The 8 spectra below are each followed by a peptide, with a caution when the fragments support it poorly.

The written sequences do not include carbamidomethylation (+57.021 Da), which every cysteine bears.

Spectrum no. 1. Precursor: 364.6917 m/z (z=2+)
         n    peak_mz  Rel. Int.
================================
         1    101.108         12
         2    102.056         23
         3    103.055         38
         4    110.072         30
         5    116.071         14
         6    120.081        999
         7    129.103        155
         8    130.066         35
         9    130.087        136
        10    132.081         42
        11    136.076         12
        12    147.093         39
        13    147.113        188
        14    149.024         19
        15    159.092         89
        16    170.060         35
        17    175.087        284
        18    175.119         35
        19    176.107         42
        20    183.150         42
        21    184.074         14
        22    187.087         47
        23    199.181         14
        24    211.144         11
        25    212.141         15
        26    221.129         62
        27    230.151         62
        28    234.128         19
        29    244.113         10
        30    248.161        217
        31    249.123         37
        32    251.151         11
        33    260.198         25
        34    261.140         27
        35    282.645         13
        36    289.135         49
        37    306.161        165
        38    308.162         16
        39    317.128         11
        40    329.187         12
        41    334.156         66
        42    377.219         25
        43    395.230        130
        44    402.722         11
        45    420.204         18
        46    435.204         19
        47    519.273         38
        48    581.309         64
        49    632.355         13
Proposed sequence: not identified

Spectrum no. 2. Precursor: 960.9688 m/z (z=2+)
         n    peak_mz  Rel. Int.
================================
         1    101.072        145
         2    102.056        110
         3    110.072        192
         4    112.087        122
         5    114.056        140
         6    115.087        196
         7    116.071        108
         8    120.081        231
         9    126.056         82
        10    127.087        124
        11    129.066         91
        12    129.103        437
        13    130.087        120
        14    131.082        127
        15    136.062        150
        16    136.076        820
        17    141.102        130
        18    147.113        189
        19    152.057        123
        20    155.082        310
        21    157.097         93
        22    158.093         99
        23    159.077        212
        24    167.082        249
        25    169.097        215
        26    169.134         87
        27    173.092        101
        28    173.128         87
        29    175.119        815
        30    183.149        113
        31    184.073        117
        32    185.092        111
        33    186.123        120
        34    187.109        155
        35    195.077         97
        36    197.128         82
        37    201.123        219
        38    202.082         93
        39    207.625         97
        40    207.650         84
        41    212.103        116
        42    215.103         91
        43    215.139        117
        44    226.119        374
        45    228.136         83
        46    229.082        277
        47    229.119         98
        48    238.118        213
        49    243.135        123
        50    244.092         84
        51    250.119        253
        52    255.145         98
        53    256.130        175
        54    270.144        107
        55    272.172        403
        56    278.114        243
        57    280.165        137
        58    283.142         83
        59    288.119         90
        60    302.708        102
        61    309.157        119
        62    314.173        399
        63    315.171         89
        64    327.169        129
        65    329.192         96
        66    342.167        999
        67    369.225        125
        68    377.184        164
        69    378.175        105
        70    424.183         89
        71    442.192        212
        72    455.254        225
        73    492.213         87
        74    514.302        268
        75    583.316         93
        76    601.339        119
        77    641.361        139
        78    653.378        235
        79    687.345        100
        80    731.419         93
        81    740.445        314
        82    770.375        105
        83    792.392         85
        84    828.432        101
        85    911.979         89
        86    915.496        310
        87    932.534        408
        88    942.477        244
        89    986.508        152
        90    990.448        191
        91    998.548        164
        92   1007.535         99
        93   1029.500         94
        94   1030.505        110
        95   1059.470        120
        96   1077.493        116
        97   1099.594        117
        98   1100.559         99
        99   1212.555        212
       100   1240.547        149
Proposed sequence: LEMAS(+79.97)PLLASPAQYPPR (45%)
Assigned peaks: 136.08 = immonium Y, 175.12 = y1, 272.17 = y2, 986.51 = y9, 101.07 = immonium Q, 369.23 = y3, 243.14 = b2, 112.09 = immonium R-17, 1099.59 = y10, 215.14 = a2, 102.06 = immonium E, 828.43 = y7, 158.09 = y1-17, 255.15 = y2-17, 911.98 = precursor-98^2+

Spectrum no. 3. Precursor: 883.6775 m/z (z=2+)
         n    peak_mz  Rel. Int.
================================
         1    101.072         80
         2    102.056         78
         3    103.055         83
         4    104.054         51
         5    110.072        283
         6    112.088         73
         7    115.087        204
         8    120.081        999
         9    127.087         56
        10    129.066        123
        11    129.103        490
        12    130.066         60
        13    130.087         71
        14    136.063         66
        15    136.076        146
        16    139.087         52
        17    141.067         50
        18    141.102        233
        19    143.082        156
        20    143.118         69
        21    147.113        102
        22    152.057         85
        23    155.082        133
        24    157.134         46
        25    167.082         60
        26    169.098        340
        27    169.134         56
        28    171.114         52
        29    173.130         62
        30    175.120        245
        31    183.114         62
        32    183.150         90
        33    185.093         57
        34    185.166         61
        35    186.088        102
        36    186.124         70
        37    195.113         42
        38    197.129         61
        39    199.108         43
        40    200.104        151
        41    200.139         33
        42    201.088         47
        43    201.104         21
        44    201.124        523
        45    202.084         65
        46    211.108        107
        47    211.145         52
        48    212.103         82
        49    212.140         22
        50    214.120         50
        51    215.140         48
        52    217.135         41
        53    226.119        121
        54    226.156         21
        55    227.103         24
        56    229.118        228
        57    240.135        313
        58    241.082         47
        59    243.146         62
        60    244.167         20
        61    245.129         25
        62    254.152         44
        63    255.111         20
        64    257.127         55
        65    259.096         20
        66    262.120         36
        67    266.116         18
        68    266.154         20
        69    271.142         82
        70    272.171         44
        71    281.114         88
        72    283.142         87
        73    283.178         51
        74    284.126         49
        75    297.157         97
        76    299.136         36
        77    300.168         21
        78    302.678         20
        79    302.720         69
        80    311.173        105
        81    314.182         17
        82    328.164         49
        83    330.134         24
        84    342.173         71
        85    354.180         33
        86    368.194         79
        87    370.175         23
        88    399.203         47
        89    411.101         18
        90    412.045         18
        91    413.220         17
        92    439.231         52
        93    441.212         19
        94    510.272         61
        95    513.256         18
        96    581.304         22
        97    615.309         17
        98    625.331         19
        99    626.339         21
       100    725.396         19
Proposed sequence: no confident match

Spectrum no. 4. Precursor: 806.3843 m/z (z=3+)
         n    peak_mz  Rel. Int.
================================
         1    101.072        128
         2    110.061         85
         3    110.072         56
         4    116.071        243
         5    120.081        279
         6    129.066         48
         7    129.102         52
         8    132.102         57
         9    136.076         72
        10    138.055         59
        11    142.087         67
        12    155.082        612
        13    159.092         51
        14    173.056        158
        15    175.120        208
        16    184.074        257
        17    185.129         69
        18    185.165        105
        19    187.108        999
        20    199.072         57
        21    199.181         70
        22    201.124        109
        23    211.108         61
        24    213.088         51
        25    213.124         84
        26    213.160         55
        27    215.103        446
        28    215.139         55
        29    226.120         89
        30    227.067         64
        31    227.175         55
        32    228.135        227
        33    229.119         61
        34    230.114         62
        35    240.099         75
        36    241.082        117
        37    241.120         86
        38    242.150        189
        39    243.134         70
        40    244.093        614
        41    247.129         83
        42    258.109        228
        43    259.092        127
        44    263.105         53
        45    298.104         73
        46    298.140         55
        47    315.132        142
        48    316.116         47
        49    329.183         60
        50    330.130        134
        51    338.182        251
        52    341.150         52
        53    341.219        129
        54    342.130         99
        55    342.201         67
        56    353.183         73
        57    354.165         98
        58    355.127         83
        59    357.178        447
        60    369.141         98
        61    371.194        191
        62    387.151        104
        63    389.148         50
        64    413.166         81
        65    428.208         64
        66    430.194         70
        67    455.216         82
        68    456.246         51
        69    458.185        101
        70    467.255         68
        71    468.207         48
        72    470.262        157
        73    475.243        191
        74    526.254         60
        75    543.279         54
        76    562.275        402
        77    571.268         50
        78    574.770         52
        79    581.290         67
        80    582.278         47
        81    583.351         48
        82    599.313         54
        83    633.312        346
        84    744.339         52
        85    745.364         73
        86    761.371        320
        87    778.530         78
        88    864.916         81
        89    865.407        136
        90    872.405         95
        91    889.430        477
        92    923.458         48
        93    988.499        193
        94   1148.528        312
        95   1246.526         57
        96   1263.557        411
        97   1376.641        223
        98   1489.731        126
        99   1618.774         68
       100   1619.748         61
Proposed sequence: unknown

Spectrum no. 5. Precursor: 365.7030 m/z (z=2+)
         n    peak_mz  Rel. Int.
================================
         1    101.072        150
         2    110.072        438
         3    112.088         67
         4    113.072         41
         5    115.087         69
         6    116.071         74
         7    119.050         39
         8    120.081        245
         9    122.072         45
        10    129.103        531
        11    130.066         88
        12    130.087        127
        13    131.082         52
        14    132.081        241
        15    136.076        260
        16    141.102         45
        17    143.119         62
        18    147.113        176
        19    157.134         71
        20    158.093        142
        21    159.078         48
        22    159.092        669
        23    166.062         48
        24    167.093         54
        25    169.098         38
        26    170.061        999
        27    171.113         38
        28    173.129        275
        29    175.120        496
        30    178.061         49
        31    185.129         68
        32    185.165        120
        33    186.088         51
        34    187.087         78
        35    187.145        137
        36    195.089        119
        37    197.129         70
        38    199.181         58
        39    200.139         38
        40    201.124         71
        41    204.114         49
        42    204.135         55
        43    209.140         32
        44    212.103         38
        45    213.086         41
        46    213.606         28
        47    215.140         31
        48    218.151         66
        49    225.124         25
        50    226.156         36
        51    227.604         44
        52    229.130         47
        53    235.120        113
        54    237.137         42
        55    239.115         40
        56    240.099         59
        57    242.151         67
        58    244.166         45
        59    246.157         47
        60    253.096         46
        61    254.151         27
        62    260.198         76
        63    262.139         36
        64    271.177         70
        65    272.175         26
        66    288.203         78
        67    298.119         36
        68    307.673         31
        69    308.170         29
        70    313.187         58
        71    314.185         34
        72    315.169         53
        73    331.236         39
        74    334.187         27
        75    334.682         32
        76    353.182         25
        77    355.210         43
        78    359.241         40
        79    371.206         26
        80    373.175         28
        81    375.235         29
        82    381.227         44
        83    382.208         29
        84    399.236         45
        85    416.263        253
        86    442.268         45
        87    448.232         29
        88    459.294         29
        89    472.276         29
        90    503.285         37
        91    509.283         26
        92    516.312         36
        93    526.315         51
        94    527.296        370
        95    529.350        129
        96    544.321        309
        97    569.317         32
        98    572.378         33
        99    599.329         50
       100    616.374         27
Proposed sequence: WGAAVAR (55%)
Assigned peaks: 159.09 = immonium W, 175.12 = y1, 527.30 = y6-17, 544.32 = y6, 416.26 = y4, 158.09 = y1-17, 112.09 = immonium R-17, 242.15 = internal AAV, 313.19 = internal AAVA, 246.16 = y2, 229.13 = y2-17, 399.24 = y4-17

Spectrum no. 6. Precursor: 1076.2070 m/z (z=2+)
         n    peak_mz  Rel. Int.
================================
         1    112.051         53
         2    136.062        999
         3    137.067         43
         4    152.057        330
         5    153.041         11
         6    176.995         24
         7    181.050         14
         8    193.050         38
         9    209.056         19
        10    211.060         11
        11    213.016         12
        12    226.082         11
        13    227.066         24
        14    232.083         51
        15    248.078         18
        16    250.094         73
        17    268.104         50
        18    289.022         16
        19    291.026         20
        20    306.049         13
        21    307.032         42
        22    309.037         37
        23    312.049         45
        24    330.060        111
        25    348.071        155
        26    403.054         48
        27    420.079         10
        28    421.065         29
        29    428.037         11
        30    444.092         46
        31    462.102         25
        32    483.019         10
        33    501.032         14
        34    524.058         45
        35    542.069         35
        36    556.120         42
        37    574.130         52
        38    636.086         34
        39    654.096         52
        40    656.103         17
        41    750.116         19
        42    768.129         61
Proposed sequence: no confident match

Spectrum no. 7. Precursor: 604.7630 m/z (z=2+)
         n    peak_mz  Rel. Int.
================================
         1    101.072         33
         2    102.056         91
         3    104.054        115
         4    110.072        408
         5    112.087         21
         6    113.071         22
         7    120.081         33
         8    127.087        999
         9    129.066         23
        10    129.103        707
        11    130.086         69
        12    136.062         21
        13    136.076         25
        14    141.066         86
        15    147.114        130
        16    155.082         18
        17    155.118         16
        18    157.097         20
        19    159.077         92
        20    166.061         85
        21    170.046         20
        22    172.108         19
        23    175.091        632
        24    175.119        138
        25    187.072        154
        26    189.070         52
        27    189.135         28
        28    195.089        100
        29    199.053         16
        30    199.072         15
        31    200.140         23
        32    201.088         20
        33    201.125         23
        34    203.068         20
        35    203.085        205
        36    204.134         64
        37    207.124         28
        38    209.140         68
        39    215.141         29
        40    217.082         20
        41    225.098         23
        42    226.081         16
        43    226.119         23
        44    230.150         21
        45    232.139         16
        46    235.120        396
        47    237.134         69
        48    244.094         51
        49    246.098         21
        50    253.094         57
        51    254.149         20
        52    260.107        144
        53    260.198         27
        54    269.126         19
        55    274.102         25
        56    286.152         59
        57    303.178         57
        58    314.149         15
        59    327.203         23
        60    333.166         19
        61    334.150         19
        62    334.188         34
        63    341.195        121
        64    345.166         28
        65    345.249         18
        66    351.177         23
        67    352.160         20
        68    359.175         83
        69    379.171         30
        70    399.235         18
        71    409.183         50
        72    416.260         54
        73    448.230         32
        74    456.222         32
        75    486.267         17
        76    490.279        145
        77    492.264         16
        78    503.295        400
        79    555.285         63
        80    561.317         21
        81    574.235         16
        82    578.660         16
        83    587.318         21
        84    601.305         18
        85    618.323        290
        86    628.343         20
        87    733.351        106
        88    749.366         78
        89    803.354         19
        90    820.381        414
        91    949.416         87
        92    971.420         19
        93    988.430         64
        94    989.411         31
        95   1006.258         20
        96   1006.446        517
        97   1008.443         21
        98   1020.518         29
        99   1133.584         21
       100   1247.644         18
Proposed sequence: unidentified

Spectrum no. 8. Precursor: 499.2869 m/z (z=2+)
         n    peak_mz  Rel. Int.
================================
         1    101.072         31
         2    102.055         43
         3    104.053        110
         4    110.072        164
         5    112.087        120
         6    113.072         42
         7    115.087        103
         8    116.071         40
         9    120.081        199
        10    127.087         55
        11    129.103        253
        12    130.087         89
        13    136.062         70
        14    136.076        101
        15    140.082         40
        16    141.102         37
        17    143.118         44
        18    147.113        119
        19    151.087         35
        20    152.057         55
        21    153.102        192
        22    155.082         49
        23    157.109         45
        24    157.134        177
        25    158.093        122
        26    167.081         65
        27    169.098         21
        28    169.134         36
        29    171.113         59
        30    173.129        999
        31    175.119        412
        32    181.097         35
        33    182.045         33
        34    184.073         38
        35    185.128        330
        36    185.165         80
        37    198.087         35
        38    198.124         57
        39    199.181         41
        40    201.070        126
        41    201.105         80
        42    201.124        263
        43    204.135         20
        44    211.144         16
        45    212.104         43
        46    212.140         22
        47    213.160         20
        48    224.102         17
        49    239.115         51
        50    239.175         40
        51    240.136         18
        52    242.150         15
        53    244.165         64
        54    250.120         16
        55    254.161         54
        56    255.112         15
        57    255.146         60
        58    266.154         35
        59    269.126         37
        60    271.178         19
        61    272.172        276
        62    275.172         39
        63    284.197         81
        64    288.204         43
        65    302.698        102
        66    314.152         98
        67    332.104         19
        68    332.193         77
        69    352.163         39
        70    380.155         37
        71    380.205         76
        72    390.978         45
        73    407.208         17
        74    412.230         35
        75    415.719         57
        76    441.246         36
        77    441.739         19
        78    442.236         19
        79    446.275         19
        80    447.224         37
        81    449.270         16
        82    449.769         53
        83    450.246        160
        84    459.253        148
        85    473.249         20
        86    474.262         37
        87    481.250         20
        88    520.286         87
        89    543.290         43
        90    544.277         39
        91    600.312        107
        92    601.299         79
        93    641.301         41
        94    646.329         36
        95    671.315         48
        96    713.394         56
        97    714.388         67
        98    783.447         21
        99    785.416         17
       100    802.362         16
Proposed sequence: not identified

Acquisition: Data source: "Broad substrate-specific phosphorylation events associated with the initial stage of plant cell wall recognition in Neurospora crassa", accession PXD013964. Organism(s): Neurospora crassa. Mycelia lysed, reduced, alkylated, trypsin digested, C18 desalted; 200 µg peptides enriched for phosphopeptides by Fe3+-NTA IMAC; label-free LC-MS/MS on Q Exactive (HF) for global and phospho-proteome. Peptides were generated by digestion with trypsin.